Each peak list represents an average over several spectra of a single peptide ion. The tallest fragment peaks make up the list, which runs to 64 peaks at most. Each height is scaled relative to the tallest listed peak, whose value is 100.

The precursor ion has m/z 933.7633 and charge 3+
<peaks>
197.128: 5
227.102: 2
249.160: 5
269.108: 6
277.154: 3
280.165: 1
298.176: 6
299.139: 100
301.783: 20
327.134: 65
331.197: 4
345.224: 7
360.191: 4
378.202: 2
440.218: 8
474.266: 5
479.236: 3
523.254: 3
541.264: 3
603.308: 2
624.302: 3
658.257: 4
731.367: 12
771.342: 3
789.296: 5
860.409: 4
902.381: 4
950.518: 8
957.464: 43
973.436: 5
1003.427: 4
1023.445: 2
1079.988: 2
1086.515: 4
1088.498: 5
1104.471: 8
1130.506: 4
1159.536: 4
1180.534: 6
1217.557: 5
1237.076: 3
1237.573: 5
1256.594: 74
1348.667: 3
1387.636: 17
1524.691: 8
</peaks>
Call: YYITTLNENYHMPAMPEGAEEGIR
Chance of being right: 99%
Mods: none | Chemical formula: C123H183N31O40S2 | Bond coverage: 14 of 23 | Species: Escherichia coli
Fragment annotation: {"a2": 299.139, "y12": 1256.594, "b2": 327.134, "y9": 957.464, "y13": 1387.636, "y7": 731.367, "b3": 440.218, "y14": 1524.691, "y3": 345.224, "int HM": 269.108, "y21++": 1180.534, "int YI-CO": 249.160, "y10": 1088.498, "y22++ isotope": 1237.573, "y4": 474.266, "int YIT-H2O": 360.191, "y8": 860.409, "y11": 1159.536, "b4": 541.264, "b4-H2O": 523.254, "y9++": 479.236, "int YI": 277.154, "b5-H2O": 624.302, "y22++": 1237.076, "int YIT": 378.202, "int PE": 227.102, "y5": 603.308}

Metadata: Sampled organism(s): Escherichia coli. Ion dissociation was performed by HCD.